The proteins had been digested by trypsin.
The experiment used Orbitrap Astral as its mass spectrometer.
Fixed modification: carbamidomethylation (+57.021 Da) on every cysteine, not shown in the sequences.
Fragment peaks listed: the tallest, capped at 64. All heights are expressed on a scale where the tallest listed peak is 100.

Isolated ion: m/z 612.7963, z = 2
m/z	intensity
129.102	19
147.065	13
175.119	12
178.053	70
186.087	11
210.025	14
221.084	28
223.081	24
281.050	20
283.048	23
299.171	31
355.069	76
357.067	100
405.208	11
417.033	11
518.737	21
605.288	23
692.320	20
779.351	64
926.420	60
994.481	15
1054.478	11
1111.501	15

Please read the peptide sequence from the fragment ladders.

A precursor at m/z 612.7963 with charge 2+ means a neutral mass of 1223.578 Da.

y series, read from the C-terminus, beginning at water plus a proton (19.018):
y1 175.119: +156.101 = R
y3 405.208: +230.089 = a gap (could be E + T, or M + V, in either order)
y5 605.288: +200.080 = a gap (could be A + E, in either order)
y6 692.320: +87.032 = S
y7 779.351: +87.031 = S
y8 926.420: +147.069 = F
y9 1054.478: +128.058 = Q
y10 1111.501: +57.023 = G
Spacing between the final y ion and MH+: 113.08 = L/I

The steps fix LGQFSS<200.080><230.089>R, where a mass stands for residues that they leave open. Each L may be isoleucine.

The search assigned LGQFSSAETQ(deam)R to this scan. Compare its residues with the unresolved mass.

- AE: calculated 200.080, observed 200.080
- TQ(deam): calculated 230.090, observed 230.089
The peptide's calculated mass is 1223.578 Da.

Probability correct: 98%
Annotated peaks: y1 (175.12); y3 (405.21); y5 (605.29); y6 (692.32); y7 (779.35); y8 (926.42); y9 (1054.48); y10 (1111.50); b3 (299.17); y9-18^2+ (518.74)